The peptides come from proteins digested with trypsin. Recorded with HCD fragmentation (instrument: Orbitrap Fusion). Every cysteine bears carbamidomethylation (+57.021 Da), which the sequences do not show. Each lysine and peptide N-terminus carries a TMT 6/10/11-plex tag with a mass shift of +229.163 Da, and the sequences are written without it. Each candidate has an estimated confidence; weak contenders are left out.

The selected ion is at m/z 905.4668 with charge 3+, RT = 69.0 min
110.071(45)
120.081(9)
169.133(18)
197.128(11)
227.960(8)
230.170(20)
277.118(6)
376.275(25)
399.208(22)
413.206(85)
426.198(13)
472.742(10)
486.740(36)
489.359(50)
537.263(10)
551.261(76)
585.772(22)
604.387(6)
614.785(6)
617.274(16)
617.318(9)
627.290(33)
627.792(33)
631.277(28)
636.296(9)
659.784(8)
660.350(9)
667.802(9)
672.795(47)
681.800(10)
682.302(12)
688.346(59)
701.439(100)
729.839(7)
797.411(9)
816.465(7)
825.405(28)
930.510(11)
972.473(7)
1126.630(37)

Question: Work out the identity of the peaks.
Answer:
  110.071 imm(H)
  120.081 imm(F)
  169.133 int(PV-CO)
  197.128 int(PV)
  230.170 tag ion
  277.118 int(FE)
  376.275 y1
  413.206 b6++
  426.198 int(PVND)
  486.740 b7++
  489.359 y2
  551.261 b8++
  604.387 y3
  631.277 b9++
  660.350 a5
  672.795 b10-H2O++
  681.800 b10++
  682.302 b10++ isotope
  688.346 b5
  701.439 y4
  797.411 a6
  816.465 y5
  825.405 b6
  930.510 y6
  972.473 b7
  1126.630 y8

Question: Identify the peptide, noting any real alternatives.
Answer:
  DGQSAHFECTLIPVNDPDLK (confidence 0.99)

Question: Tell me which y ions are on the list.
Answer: y1, y2, y3, y4, y5, y6 and y8.

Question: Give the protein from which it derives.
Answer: Titin (sls, Q9I7U4), residues 3144 to 3163.

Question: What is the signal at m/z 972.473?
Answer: m/z: 972.473 | Ion: b7 | Description: the first 7 residues (DGQSAHF), charge 1+